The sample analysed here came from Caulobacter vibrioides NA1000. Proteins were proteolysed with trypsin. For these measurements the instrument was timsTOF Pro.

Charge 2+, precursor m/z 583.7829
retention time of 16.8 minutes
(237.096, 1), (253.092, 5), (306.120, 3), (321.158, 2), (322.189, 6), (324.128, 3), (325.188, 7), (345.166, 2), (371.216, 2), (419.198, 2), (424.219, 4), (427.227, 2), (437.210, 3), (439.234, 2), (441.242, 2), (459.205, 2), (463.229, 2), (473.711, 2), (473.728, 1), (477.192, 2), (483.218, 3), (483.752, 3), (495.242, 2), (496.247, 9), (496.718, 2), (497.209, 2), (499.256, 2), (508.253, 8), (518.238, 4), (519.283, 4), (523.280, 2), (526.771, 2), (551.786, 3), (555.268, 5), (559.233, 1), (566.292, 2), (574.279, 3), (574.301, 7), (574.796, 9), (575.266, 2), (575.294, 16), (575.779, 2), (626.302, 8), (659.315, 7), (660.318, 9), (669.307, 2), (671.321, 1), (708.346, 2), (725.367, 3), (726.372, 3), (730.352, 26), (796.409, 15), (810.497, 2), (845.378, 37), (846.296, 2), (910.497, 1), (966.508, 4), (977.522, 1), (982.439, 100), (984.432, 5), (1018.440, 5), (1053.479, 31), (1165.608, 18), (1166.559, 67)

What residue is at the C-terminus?
Arginine (R).

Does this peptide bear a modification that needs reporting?
No modification to report.

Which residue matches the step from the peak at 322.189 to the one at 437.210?
The match is aspartate (D): gap 115.021, residue mass 115.027.

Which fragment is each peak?
m/z 439.234: y3 +TYR
m/z 496.247: y4 +G
m/z 659.315: y5 +Y
m/z 730.352: y6 +A
m/z 845.378: y7 +D
m/z 982.439: y8 +H
m/z 1053.479: y9 +A
m/z 322.189: b3 +IAH
m/z 437.210: b4 +D
m/z 508.253: b5 +A
m/z 671.321: b6 +Y
m/z 496.718: b9 2+ +GTY
m/z 321.158: y2-NH3
m/z 483.218: y8-NH3 2+
m/z 518.238: y9-H2O 2+
m/z 419.198: b4-H2O
m/z 575.266: precursor-NH3 2+
m/z 1166.559: precursor
m/z 253.092: internal-HD
m/z 324.128: internal-AHD

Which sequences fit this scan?
* IAHDAYGTYR, probability 0.99

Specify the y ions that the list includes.
y3, y4, y5, y6, y7, y8 and y9.

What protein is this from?
YjgP/YjgQ family membrane permease (CCNA_01214, A0A0H3C6S8), residues 223 to 232.

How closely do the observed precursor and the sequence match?
Calc. m/z 583.7831, error -0.3 ppm.